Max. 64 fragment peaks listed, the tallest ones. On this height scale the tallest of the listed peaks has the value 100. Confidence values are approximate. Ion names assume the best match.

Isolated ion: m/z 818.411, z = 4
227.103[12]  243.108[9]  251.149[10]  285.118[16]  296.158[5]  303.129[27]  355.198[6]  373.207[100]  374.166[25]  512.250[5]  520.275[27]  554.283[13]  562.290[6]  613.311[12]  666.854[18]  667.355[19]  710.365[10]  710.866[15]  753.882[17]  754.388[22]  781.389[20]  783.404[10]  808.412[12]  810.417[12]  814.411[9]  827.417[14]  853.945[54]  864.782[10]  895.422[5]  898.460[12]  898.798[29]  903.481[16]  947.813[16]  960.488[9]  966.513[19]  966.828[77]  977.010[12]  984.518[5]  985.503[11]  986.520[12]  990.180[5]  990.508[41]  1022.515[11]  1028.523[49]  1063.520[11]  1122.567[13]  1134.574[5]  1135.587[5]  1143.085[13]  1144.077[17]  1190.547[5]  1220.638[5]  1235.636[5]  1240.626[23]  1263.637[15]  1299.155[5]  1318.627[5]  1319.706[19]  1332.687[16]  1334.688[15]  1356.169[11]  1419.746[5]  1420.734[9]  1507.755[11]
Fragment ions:
| m/z | ion |
|---|---|
| 227.103 | int(PE) |
| 243.108 | int(NAG) |
| 251.149 | int(LH) |
| 285.118 | b3-18 |
| 303.129 | b3 |
| 355.198 | y3-18 |
| 373.207 | y3 |
| 374.166 | b4 |
| 520.275 | y4 |
| 666.854 | y11^2 |
| 667.355 | y11^2 isotope |
| 710.365 | y12^2 |
| 710.866 | y12^2 isotope |
| 753.882 | y13^2 |
| 754.388 | y13^2 isotope |
| 810.417 | y14^2 |
| 853.945 | y15^2 |
| 864.782 | y23^3 |
| 898.460 | y24^3 |
| 898.798 | y24^3 isotope |
| 903.481 | y16^2 |
| 966.513 | y26^3 |
| 966.828 | b27^3 |
| 977.010 | y17^2 |
| 985.503 | y8 |
| 990.180 | y27^3 |
| 1122.567 | y9 |
| 1134.574 | b22-18^2 |
| 1143.085 | y20^2 |
| 1190.547 | b12 |
| 1235.636 | y10 |
| 1318.627 | b13 |
| 1332.687 | y11 |
| 1419.746 | y12 |
| 1420.734 | y25^2 |
Best match: STNAGFTLGHGFQFVSLSSPLHNHTLFPEK - confident, 99%
Modifications: none; Molecular formula: C150H220N40O43; Theoretical neutral mass: 3269.6258 Da; Matched intensity: 63%; Cleavages seen: 19 of 29; Precursor neutral mass: 3269.615 Da; Residues the ladder does not order: S1-N3, L8-H10, G11-F12, N23-L26, P28-K30

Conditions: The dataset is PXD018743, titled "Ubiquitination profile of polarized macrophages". Biological source: Mus musculus. Experimental condition: material: macrophages; treatment: interleukin-4; extract: K-ε-GG ubiquitin remnant peptide enrichment. The peptides come from proteins digested with trypsin. Recorded with HCD fragmentation (instrument: Q Exactive).